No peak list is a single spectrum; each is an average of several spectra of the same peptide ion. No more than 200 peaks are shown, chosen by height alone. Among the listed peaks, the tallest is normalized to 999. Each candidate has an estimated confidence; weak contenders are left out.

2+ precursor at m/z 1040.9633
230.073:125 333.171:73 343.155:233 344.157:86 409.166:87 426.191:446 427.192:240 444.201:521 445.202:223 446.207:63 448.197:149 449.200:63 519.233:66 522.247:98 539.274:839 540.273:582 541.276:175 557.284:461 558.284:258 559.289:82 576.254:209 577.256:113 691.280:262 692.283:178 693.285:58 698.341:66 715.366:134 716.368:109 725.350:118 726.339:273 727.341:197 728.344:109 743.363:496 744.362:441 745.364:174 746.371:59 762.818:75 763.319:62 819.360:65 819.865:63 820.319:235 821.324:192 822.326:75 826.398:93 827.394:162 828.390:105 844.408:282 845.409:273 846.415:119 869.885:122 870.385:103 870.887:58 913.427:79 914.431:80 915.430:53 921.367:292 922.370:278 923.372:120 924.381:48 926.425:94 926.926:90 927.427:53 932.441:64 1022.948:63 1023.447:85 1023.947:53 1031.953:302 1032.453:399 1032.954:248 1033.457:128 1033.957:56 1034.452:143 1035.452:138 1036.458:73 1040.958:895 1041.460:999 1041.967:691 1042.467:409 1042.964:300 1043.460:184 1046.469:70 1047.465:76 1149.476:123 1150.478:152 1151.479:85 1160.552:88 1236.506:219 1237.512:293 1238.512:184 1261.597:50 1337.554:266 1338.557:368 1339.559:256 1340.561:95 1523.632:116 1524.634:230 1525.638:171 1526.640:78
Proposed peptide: DN[Deamidated]LTLWTSDLTEDGADEGK (very strong, 99%)
Modifications: deamidation on N2 | Formula: C87H133N21O38 | Share of listed intensity explained: 50% | Cleavages seen: 12 of 18 | Order not fixed by the main ion series: D1-L5, E17-K19
Matched peaks:
333.171	y3
448.197	y4
449.200	y4 13C
519.233	y5
576.254	y6
577.256	y6 13C
691.280	y7
692.283	y7 13C
693.285	y7 13C2
726.339	b6-H2O
727.341	b6-H2O 13C
728.344	b6-H2O 13C2
820.319	y8
821.324	y8 13C
822.326	y8 13C2
921.367	y9
922.370	y9 13C
923.372	y9 13C2
924.381	y9 13C3
1031.953	precursor-H2O 2+
1032.453	precursor-H2O 2+ 13C
1032.954	precursor-H2O 2+ 13C2
1033.457	precursor-H2O 2+ 13C3
1034.452	y10
1035.452	y10 13C
1036.458	y10 13C2
1040.958	precursor 2+
1041.460	precursor 2+ 13C
1041.967	precursor 2+ 13C2
1042.467	precursor 2+ 13C3
1149.476	y11
1150.478	y11 13C
1151.479	y11 13C2
1236.506	y12
1237.512	y12 13C
1238.512	y12 13C2
1337.554	y13
1338.557	y13 13C
1339.559	y13 13C2
1340.561	y13 13C3
1523.632	y14

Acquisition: Taxonomy: Zea mays. The fragments were produced by CID.